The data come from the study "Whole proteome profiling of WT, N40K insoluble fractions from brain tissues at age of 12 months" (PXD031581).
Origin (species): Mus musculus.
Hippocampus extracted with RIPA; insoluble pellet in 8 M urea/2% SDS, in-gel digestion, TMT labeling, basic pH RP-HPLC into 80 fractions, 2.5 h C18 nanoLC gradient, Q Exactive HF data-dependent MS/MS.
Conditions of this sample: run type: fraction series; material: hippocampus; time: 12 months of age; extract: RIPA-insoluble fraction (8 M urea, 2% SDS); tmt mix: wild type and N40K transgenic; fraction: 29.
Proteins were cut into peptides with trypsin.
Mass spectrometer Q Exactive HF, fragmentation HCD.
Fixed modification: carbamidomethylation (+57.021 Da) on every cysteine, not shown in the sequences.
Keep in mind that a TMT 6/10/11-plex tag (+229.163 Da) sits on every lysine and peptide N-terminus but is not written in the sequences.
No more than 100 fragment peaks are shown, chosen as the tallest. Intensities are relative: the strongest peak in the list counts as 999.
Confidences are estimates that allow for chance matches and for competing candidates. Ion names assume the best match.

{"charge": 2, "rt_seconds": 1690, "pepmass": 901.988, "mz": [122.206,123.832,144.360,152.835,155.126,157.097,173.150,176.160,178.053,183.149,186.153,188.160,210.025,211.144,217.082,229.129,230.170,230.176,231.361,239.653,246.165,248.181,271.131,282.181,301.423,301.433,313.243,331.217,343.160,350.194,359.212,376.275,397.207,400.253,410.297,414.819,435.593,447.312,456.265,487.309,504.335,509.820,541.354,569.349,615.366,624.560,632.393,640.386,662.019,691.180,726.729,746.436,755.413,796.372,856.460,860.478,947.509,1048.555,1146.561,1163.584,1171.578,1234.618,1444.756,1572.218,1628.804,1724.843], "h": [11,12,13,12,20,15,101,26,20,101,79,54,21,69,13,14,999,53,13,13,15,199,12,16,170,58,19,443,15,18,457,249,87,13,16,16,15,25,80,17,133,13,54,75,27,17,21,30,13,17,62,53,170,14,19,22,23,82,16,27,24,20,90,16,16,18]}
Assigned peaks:
y1	376.275
y2	504.335
y3	632.393
y4	746.436
y5	860.478
y6	947.509
y7	1048.555
y8	1163.584
y9	1234.618
y11	1444.756
b1	359.212
b2	456.265
b3	569.349
b4	640.386
b5	755.413
b6	856.460
b9	1171.578
y2-NH3	487.309
y3-NH3	615.366
y8-NH3	1146.561
a1	331.217
a3	541.354
internal PL-CO	183.149
internal PL	211.144
internal DT	217.082
internal PLA	282.181
internal PLAD	397.207
intact tag	230.170
Suggested sequence: EPLADTSNNQQK (confidence 99%)
Molecular formula: C70[13C]8H129N19[15N]2O27
Calculated mass: 1801.9576 Da
Matched intensity: 73%
Bonds covered: 11 of 11
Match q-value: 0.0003
Protein: YLP motif-containing protein 1 (Ylpm1, D3YWX2)
Protein's organism: Mus musculus